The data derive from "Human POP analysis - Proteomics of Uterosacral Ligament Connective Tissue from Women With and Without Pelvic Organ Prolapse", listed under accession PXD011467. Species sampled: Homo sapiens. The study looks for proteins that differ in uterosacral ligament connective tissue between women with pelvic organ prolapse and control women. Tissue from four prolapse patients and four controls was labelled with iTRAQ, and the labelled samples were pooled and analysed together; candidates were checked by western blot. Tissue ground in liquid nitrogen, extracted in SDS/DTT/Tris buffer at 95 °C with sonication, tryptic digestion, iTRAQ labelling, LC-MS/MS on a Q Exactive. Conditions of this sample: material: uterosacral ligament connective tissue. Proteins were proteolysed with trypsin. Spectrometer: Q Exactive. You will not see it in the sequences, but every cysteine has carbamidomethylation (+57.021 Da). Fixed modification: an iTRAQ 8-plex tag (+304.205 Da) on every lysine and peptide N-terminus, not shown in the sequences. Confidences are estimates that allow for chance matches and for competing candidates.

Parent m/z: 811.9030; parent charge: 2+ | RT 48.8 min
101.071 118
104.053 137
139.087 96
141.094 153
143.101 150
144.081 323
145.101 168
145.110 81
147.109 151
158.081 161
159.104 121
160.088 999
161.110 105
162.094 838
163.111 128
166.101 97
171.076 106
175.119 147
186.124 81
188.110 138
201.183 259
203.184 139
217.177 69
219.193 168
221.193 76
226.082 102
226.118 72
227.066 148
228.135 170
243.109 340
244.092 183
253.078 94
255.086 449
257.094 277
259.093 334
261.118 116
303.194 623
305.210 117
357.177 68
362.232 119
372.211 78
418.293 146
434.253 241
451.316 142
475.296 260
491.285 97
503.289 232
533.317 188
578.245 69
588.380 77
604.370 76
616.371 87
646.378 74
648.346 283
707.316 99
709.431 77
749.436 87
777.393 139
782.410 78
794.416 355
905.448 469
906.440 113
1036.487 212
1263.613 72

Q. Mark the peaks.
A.
261.118 y(2) +QN
434.253 b(1) +E
533.317 b(2) +V
648.346 b(3) +D
777.393 b(4) +E
905.448 b(5) +Q
1036.487 b(6) +M
1263.613 b(8) +LN
243.109 y(2)-H2O
244.092 y(2)-NH3
101.071 Imm-Q
104.053 Imm-M
305.210 intact tag

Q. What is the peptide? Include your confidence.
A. EVDEQMLNVQN 99%

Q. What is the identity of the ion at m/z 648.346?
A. Peak m/z 648.346 -> b(3): the first 3 residues (EVD), charge 1+.

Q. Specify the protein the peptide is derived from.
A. Tubulin beta-4B chain (TUBB4B, P68371), residues 325 to 335 (not unique: other genes encoding it, 3).

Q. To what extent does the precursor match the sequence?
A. The expected m/z is 811.9035, making the error -0.6 ppm.

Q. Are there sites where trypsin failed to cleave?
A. It has none.